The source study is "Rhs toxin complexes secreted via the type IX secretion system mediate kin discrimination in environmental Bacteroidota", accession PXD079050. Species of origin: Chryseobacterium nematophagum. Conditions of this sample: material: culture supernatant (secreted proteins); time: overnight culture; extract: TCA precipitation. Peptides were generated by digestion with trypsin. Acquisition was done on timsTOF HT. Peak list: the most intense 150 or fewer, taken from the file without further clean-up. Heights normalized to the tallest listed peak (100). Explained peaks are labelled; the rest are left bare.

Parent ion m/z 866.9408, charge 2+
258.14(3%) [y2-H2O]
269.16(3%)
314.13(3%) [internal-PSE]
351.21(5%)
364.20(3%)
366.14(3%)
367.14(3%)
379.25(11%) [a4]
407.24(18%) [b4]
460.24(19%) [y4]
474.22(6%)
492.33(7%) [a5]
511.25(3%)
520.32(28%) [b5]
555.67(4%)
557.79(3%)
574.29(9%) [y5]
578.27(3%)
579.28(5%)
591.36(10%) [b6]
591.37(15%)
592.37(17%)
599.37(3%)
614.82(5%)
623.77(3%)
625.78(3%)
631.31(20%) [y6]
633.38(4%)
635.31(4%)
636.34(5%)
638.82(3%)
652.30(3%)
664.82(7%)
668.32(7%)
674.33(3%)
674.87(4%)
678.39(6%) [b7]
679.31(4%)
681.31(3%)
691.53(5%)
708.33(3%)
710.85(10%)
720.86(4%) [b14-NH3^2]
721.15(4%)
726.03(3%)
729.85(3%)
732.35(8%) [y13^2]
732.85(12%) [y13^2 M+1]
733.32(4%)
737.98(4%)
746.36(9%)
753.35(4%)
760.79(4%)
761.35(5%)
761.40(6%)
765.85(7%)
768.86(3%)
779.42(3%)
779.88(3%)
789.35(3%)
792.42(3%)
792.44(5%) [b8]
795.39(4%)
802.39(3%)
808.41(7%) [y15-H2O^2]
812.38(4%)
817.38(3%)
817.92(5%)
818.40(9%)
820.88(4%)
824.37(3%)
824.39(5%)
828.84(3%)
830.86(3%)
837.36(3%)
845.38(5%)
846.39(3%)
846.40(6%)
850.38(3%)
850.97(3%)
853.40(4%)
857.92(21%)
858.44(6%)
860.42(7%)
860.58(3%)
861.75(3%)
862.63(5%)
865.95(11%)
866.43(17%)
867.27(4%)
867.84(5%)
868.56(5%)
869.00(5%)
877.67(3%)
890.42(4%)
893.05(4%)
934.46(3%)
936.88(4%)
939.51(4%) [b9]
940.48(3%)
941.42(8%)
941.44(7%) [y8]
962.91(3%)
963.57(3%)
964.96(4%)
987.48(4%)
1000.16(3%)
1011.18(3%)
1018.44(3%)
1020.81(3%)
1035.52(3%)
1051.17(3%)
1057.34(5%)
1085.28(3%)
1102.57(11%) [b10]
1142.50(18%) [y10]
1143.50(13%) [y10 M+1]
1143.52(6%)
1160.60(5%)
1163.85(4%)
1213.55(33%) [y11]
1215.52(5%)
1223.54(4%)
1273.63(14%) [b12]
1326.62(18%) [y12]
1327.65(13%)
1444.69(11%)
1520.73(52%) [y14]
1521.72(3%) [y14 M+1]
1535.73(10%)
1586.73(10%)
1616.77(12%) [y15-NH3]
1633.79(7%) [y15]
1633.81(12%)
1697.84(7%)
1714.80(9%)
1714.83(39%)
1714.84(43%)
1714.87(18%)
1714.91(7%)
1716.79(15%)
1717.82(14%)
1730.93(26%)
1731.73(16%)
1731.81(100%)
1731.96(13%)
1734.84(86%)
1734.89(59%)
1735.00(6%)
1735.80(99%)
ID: VLGHLASNFYGNPSEK
P(correct): 0.99
Mods: none
Error: +5.2 ppm
Explained intensity: 25%
Backbone bonds with an ion: 12 of 15
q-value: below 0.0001
Protein: UDP-N-acetylmuramoyl-L-alanyl-D-glutamate--2,6-diaminopimelate ligase (murE, A0A3M7TEN1)
Protein positions: 88-103
Stretches of unproven order: P13-K16